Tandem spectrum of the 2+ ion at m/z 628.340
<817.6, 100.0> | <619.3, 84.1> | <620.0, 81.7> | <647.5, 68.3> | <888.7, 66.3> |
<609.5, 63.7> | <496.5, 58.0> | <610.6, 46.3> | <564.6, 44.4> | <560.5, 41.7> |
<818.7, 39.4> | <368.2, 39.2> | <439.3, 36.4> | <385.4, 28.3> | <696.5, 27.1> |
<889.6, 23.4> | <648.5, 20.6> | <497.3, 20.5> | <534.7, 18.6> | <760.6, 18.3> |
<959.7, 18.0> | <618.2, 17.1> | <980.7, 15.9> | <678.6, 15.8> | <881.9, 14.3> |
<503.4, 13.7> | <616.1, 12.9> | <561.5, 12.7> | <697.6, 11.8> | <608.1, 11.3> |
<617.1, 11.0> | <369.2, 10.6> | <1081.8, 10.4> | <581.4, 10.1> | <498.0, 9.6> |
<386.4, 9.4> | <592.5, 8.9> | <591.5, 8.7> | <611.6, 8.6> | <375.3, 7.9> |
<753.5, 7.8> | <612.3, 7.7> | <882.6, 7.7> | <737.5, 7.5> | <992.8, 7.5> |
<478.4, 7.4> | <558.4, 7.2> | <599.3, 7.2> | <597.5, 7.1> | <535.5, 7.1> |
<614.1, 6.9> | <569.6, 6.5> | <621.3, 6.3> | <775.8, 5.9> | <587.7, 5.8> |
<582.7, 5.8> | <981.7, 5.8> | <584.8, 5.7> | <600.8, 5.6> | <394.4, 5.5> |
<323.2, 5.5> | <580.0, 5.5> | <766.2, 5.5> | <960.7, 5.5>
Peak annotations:
375.3  y3+ +VTR
503.4  y4+ +Q
560.5  y5+ +G
647.5  y6+ +S
760.6  y7+ +I
817.6  y8+ +G
888.7  y9+ +A
959.7  y10+ +A
564.6  y12++ +PA
368.2  b5+
439.3  b6+ +A
496.5  b7+ +G
609.5  b8+ +I
696.5  b9+ +S
753.5  b10+ +G
980.7  b12+ +QV
1081.8  b13+ +T
478.4  b7-H2O+
591.5  b8-H2O+
619.3  parent-H2O++
369.2  b5+ M+1
561.5  y5+ M+1
648.5  y6+ M+1
697.6  b9+ M+1
818.7  y8+ M+1
889.6  y9+ M+1
960.7  y10+ M+1
981.7  b12+ M+1
Candidates, best first: {"AGPAAAGISGQVTR": "99%"}
Modifications: none
Theoretical neutral mass: 1254.6680 Da
Share of listed intensity explained: 66%
Bond coverage: 11 of 13
Order not fixed by the main ion series: A1-G2, P3-A4

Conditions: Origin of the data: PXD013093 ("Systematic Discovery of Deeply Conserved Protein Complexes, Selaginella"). The origin of the sample is Selaginella moellendorffii. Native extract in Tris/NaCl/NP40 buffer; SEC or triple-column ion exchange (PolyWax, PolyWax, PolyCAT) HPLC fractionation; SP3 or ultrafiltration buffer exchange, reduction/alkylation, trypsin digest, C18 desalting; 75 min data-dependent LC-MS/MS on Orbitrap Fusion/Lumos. Sample conditions: run type: fraction series; material: green tissue; extract: native protein extract, size exclusion chromatography; fraction: SEC fraction 04. Enzymatic digestion was performed using trypsin. Data acquired on Orbitrap Fusion Lumos. Fragment masses are of low resolution, good to about 0.5 m/z.